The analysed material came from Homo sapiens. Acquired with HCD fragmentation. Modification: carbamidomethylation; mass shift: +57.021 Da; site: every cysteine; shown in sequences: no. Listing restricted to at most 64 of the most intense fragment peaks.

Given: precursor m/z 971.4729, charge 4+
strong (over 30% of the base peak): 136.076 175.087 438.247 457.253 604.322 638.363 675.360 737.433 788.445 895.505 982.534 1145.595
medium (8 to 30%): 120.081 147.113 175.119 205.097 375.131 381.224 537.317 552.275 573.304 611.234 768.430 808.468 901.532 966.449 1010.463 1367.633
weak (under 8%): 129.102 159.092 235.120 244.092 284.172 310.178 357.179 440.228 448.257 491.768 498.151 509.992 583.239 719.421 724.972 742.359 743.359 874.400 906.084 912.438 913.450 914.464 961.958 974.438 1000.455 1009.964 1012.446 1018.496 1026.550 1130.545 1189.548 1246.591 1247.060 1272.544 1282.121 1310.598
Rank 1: PGQRKELSGPEGKQSRPCMEENELYSSAVTVGPHK
How sure: fairly high, 90%
Lower-ranked matches: none found
Elemental formula: C163H264N50O56S2
Precursor mass error: -4.2 ppm
Share of listed intensity explained: 44%
Bonds covered: 11 of 34
Source protein: Docking protein 2 (DOK2, O60496)
Order taken from the database: P1-L24
Annotation: 129.102: y1-H2O; 136.076: immonium Y; 147.113: y1; 235.120: internal PH; 244.092: internal EN; 284.172: y2; 357.179: internal NEL; 381.224: y3; 438.247: y4; 448.257: y9++; 491.768: y10++; 537.317: y5; 573.304: y11++; 638.363: y6; 719.421: y7-H2O; 737.433: y7; 808.468: y8; 895.505: y9; 913.450: b24+++; 982.534: y10; 1145.595: y11